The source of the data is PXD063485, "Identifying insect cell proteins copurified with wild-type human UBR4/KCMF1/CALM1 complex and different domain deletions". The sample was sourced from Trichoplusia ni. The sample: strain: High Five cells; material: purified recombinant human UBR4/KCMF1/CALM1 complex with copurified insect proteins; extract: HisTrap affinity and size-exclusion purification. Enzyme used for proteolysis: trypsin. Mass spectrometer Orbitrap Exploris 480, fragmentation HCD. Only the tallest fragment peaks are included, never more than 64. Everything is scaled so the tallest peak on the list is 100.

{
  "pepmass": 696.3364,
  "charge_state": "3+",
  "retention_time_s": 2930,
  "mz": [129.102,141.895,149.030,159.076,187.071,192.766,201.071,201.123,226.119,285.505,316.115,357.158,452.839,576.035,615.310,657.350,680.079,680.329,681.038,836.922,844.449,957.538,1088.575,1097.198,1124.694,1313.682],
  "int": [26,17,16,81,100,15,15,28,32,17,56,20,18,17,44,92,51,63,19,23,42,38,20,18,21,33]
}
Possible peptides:
- DAEVETEPQMITKPNQEK, probability 0.90
Mods: none | Calculated monoisotopic mass: 2085.9888 Da | Cleavages seen: 8 of 17 | Organism: Trichoplusia ni | Measured neutral mass: 2085.987 Da
Ion assignments: 129.102 y1-H2O, 159.076 a2, 187.071 b2, 226.119 int(PQ), 316.115 b3, 357.158 int(PQM), 615.310 y5, 657.350 y11++, 836.922 y14++, 844.449 y7, 957.538 y8, 1088.575 y9, 1313.682 y11